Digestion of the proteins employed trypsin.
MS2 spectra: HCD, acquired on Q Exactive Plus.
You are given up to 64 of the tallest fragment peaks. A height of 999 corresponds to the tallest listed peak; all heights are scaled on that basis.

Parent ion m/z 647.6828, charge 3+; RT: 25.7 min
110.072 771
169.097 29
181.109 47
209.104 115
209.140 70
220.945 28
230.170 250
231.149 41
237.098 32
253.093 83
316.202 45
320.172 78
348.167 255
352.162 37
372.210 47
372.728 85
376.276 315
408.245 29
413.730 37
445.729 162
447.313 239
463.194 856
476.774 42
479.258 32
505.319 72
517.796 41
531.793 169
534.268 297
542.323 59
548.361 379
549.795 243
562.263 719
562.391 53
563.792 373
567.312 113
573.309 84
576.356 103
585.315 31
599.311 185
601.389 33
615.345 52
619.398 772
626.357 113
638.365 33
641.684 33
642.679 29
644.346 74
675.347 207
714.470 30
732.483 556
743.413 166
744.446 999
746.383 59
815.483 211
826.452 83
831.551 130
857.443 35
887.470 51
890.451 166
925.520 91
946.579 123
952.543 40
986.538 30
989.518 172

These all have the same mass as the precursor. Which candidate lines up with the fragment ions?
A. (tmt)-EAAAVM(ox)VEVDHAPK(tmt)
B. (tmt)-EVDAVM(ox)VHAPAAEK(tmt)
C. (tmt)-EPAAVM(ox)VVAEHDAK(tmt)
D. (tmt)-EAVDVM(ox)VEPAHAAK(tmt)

Select B ((tmt)-EVDAVM(ox)VHAPAAEK(tmt)). Matched b and y fragment ions: 1 for A, 16 for B, 3 for C and 8 for D.

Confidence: 0.90
Assigned peaks: y1 at 376.276, y2 at 505.319, y3 at 576.356, y5 at 744.446, y5^2+ at 372.728, y6 at 815.483, y6^2+ at 408.245, y7 at 952.543, y7^2+ at 476.774, b3 at 573.309, b4 at 644.346, b5 at 743.413, b6 at 890.451, b7 at 989.518, b8^2+ at 563.792, b9^2+ at 599.311, y8-17^2+ at 517.796, b6-64 at 826.452, b7-64 at 925.520, parent-64^3+ at 626.357, parent-18^3+ at 641.684, imm(H) at 110.072, whole tag at 230.170